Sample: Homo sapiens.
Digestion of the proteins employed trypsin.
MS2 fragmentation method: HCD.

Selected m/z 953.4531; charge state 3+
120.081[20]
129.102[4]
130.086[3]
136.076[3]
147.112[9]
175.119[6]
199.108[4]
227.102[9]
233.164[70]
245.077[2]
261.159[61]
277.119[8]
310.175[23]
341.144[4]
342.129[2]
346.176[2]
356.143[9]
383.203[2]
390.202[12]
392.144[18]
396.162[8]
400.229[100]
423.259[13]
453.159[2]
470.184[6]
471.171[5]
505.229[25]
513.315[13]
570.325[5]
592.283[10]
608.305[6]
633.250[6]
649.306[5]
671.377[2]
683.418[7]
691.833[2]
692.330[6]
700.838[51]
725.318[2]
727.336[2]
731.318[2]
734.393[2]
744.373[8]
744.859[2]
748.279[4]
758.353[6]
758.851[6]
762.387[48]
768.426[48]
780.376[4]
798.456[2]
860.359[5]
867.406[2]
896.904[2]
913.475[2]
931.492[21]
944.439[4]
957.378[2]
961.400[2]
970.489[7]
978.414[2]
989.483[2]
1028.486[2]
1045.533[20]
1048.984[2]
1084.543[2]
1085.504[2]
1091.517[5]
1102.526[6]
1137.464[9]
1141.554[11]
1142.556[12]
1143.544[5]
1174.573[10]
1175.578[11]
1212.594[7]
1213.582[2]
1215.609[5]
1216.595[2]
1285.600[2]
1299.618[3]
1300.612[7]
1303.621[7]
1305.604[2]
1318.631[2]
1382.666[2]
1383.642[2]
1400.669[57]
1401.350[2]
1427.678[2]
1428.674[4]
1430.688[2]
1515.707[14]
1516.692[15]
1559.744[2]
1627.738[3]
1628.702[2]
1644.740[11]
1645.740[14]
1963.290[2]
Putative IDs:
1. HGSNPVGLPENLTN(deam)GASAGNGDDGLIPQR: 0.90
Chemical formula: C118H188N38O45
Calculated mass: 2857.3591 Da
Mass error: -7.6 ppm
Intensity explained: 30%
Bonds covered: 19 of 28
Neutral mass: 2857.337 Da
Identified fragments:
400.229,y3+
762.387,b8+
513.315,y4+
1142.556,y11+ M+1
1141.554,y11+
1174.573,y24-H2O++
592.283,b6+
396.162,b4+
744.373,b8-H2O+
683.418,y6+
1212.594,y12+
970.489,y9+
608.305,b12++
175.119,y1+
1102.526,b11+
1215.609,b12+
649.306,b7+
780.376,b16++
341.144,internal PEN
1299.618,y13+
798.456,y7+
734.393,a8+
744.859,b15++
1085.504,b11-NH3+
1084.543,y10+
1048.984,y21++
1559.744,b16+
913.475,y8+
383.203,y3-NH3+
1427.678,y15+